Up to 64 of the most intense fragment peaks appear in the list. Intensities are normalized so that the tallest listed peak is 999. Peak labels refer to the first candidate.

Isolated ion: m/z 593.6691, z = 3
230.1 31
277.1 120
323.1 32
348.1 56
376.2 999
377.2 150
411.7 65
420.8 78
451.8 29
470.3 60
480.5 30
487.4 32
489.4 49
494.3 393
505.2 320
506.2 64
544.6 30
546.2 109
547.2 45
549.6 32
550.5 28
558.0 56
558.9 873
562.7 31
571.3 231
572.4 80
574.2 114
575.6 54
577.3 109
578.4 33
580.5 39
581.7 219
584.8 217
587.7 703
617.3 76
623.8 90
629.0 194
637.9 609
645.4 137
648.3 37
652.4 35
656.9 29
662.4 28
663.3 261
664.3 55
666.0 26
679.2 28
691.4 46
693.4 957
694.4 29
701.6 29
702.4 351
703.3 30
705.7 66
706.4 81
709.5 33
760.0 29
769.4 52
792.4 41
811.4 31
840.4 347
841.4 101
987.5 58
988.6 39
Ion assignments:
m/z 376.2: y1
m/z 505.2: y2
m/z 663.3: y4
m/z 792.4: y5
m/z 470.3: y6^2+
m/z 571.3: b3
m/z 769.4: b5
m/z 840.4: b6
m/z 420.8: b6^2+
m/z 987.5: b7
m/z 494.3: b7^2+
m/z 558.9: b8^2+
m/z 637.9: b10^2+
m/z 702.4: b11^2+
m/z 574.2: y3-H2O
m/z 645.4: y4-H2O
m/z 629.0: b10-H2O^2+
m/z 693.4: b11-H2O^2+
m/z 587.7: precursor-H2O^3+
m/z 377.2: y1 isotope
m/z 506.2: y2 isotope
m/z 572.4: b3 isotope
m/z 664.3: y4 isotope
m/z 841.4: b6 isotope
m/z 988.6: b7 isotope
Candidate: (tmt)-EVLPTAFEASEK(tmt) (99%)
Modifications: a TMT 6/10/11-plex tag on the N-terminus and a TMT 6/10/11-plex tag on K12 | Theoretical neutral mass: 1777.9868 Da | Share of listed intensity explained: 77% | Cleavages seen: 7 of 11 | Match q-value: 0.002 | Observed mass: 1777.985 Da | Termini: one end was not made by the enzyme | Residues the ladder does not order: E1-L3, P4-T5, A9-S10

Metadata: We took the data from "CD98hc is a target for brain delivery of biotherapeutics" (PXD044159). The sample originates from Homo sapiens. Enzyme: trypsin. The measurements used Orbitrap Fusion as the mass spectrometer and CID for fragmentation. Expect fragment mass errors of up to 0.5 m/z.